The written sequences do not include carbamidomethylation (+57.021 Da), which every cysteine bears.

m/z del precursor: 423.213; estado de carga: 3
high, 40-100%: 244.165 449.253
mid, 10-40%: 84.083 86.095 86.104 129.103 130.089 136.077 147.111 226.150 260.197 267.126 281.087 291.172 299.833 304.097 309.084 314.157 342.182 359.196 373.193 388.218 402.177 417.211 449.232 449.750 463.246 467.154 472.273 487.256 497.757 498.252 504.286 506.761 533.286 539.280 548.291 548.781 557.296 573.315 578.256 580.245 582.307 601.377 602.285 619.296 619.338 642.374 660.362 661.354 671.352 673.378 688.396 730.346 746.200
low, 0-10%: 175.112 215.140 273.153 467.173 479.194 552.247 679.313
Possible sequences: {"YMGDLSGGQVLK": "secure"}
Modified residues: none; Elemental formula: C55H90N14O18S; Backbone bonds with an ion: 6 of 11; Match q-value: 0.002; Protein match: Heme oxygenase 2 (HMOX2, P30519); Taxon: Homo sapiens; Order not fixed by the main ion series: Y1-D4, Q9-V10
Peaks accounted for: y1 = 147.111, y2 = 260.197, y4^2+ = 244.165, y6 = 601.377, y7 = 688.396, b4 = 467.154, b5 = 580.245, y1-H2O = 129.103, y9-H2O^2+ = 449.750, a5 = 552.247, precursor-H2O^3+ = 417.211, MGD internal = 304.097, imm(L/I) = 86.095, imm(Y) = 136.077

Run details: Sample: Homo sapiens. Tryptic peptides from 4 µg cell lysate, injected onto 2 m monolithic silica C18 capillary column (100 µm i.d.), 8 h gradient at 500 nL/min, TripleTOF 5600. The sample: material: induced pluripotent stem cells; strain: 32R1-P32. Enzymatic digestion was performed using trypsin. Spectrometer: TripleTOF 5600.